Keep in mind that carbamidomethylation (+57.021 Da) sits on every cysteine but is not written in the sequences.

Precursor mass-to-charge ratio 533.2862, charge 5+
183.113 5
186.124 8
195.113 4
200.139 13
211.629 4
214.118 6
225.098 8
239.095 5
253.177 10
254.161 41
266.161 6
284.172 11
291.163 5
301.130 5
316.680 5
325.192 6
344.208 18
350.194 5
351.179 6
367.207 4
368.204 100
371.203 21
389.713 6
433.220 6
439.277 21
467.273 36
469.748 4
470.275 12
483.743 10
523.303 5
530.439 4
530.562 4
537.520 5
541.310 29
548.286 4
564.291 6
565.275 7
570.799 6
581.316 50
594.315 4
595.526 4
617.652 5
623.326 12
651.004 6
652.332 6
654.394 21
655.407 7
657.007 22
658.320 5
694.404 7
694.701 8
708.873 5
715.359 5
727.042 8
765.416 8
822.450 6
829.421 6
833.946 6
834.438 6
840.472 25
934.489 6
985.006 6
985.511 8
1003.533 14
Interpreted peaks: y2 at 284.172 | y3 at 371.203 | y4 at 470.275 | y5 at 541.310 | y6 at 654.394 | y7 at 840.472 | y8 at 1003.533 | y9++ at 570.799 | y10++ at 652.332 | y11++ at 708.873 | y12++ at 765.416 | y13++ at 833.946 | y14+++ at 594.315 | y15++ at 934.489 | y15+++ at 623.326 | y16++ at 985.006 | y16+++ at 657.007 | y17+++ at 694.701 | b2 at 254.161 | b3 at 368.204 | b4 at 467.273 | b5 at 581.316 | b5++ at 291.163 | b6 at 694.404 | y2-H2O at 266.161 | y5-H2O at 523.303 | b3-H2O at 350.194 | b3-NH3 at 351.179 | b5-NH3 at 564.291 | b7-NH3++ at 389.713 | a4 at 439.277 | internal-NV-CO at 186.124 | internal-NV at 214.118 | internal-SH at 225.098 | internal-YH at 301.130 | y16++ 13C at 985.511
Plausible peptides:
1) RPNVNLTSNHLLYHYWIAVSHK (very strong, 99%)
Theoretical neutral mass: 2661.3928 Da
Matched intensity: 76%
Bond coverage: 19 of 21
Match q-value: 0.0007
Protein match: Fatty acyl-CoA reductase 1 (Far1, Q922J9)
Location: 337-358
Organism: Mus musculus
Order taken from the database: R1-P2, H21-K22

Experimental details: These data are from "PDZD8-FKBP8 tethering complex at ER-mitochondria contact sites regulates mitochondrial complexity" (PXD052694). The specimen is from Mus musculus. The sample: strain: Neuro2a; material: cells; genotype: Pdzd8-V5-TurboID knock-in; treatment: biotin; dose: 50 µM; time: 30 min; medium: DMEM complete; extract: streptavidin-enriched biotinylated peptides. Enzyme used for proteolysis: trypsin. Instrument used: Q Exactive.